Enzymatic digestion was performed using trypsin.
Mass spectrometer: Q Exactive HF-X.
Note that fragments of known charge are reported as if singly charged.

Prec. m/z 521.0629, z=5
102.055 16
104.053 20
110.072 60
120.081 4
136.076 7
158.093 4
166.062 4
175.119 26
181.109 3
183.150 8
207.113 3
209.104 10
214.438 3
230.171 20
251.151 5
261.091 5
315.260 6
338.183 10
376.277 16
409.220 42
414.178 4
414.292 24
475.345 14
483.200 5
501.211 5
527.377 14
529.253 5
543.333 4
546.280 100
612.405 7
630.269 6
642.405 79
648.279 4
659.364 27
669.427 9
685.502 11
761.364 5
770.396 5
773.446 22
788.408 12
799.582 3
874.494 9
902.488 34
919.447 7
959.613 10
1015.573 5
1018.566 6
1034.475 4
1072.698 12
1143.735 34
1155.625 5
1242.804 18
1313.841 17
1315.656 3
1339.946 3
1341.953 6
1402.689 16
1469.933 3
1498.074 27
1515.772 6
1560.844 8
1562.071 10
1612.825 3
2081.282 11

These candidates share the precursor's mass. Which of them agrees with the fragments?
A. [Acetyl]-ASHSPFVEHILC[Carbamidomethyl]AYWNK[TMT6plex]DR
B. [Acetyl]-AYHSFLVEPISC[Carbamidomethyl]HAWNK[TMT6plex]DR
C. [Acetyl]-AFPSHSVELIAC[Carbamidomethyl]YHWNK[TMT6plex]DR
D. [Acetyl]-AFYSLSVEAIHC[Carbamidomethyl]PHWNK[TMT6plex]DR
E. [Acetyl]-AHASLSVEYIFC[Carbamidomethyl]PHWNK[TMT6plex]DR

Option B, [Acetyl]-AYHSFLVEPISC[Carbamidomethyl]HAWNK[TMT6plex]DR.

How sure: secure
Fragment matches: 110.072 -> immonium H | 175.119 -> y1 | 230.171 -> cleaved tag | 1402.689 -> y9 | 102.055 -> immonium E | 136.076 -> immonium Y | 1018.566 -> y6 | 630.269 -> b5-H2O | 1515.772 -> y10 | 1155.625 -> y7 | 501.211 -> b4 | 761.364 -> b6 | 483.200 -> b4-H2O | 414.178 -> b3 | 120.081 -> immonium F | 648.279 -> b5 | 158.093 -> y1-NH3 | 1315.656 -> y8 | 1612.825 -> y11